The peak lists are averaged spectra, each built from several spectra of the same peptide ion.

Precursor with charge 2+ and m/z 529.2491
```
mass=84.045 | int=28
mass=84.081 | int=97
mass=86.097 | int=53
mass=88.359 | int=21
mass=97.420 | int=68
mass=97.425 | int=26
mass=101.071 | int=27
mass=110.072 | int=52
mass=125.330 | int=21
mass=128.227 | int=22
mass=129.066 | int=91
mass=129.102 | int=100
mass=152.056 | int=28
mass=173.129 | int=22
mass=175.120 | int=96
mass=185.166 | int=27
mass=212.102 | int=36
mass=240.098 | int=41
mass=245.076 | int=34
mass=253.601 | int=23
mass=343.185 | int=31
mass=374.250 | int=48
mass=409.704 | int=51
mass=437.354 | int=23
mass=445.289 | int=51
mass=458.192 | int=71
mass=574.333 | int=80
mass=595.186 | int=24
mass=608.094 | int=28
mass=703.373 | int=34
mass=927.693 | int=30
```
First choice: Q(pyro)QN(deam)EEAAKR
Estimated probability: 99%
PTMs: cyclisation to pyroglutamate on Q1 and deamidation on N3
Theoretical neutral mass: 1056.4836 Da
Intensity explained: 45%
Bond coverage: 6 of 8
Residues whose order the peaks leave open: Q1-Q2, A7-K8
Ion assignments:
```
mass=84.045 | int=28 | label=a(1)
mass=84.081 | int=97 | label=imm K-NH3
mass=86.097 | int=53 | label=unassigned
mass=88.359 | int=21 | label=unassigned
mass=97.420 | int=68 | label=unassigned
mass=97.425 | int=26 | label=unassigned
mass=101.071 | int=27 | label=imm Q
mass=110.072 | int=52 | label=unassigned
mass=125.330 | int=21 | label=unassigned
mass=128.227 | int=22 | label=unassigned
mass=129.066 | int=91 | label=unassigned
mass=129.102 | int=100 | label=unassigned
mass=152.056 | int=28 | label=unassigned
mass=173.129 | int=22 | label=unassigned
mass=175.120 | int=96 | label=y(1)
mass=185.166 | int=27 | label=unassigned
mass=212.102 | int=36 | label=a(2)
mass=240.098 | int=41 | label=b(2)
mass=245.076 | int=34 | label=unassigned
mass=253.601 | int=23 | label=unassigned
mass=343.185 | int=31 | label=y(6)-H2O(2+)
mass=374.250 | int=48 | label=y(3)
mass=409.704 | int=51 | label=y(7)(2+)
mass=437.354 | int=23 | label=unassigned
mass=445.289 | int=51 | label=y(4)
mass=458.192 | int=71 | label=unassigned
mass=574.333 | int=80 | label=y(5)
mass=595.186 | int=24 | label=unassigned
mass=608.094 | int=28 | label=unassigned
mass=703.373 | int=34 | label=y(6)
mass=927.693 | int=30 | label=unassigned
```

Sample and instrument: Sample organism: Escherichia coli. Note that fragmentation was by HCD.